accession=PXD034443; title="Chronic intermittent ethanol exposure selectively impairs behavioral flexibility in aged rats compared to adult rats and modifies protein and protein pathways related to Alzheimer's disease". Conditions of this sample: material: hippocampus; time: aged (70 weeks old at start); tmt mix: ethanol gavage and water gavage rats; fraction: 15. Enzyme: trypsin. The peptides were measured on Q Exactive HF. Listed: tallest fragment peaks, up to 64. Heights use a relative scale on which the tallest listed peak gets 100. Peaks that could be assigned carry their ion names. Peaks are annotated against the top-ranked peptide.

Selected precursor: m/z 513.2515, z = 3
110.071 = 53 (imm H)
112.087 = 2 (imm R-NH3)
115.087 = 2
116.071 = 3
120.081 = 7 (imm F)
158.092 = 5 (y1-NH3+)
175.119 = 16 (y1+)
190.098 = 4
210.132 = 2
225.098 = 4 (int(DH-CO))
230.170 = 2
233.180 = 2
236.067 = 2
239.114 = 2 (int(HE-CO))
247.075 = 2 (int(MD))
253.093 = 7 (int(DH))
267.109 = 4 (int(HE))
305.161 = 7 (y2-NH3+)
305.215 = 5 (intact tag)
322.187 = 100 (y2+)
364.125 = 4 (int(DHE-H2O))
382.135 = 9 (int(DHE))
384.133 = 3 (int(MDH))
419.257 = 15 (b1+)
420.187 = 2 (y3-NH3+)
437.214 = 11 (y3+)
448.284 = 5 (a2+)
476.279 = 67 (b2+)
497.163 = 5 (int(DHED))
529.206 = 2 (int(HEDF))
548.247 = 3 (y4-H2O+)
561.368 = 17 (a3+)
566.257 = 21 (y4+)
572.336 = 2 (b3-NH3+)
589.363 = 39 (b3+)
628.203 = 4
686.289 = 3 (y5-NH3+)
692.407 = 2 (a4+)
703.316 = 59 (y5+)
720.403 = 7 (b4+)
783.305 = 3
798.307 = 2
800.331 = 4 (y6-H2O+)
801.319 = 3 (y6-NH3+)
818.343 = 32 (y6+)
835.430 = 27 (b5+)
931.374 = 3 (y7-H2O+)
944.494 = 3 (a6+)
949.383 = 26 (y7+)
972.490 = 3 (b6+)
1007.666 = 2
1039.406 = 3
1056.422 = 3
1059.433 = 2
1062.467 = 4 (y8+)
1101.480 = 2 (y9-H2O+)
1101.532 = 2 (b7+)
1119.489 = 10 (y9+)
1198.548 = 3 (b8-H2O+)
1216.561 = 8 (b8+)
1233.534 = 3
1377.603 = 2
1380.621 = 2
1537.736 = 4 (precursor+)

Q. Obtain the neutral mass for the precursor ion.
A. Take the m/z, subtract 1.00728, multiply what remains by 3, and you get 1536.733 Da.

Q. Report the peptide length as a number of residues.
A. It has 10 residues.

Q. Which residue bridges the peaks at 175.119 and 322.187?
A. Delta = 147.068; match: phenylalanine (F) (residue mass 147.068).

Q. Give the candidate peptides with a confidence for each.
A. [TMTpro]-NGLMDHEDFR [confident]

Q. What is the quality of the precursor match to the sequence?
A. The calculated m/z comes out at 513.2511, for an error of +0.7 ppm.

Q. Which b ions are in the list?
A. b1, b2, b3, b4, b5, b6, b7 and b8.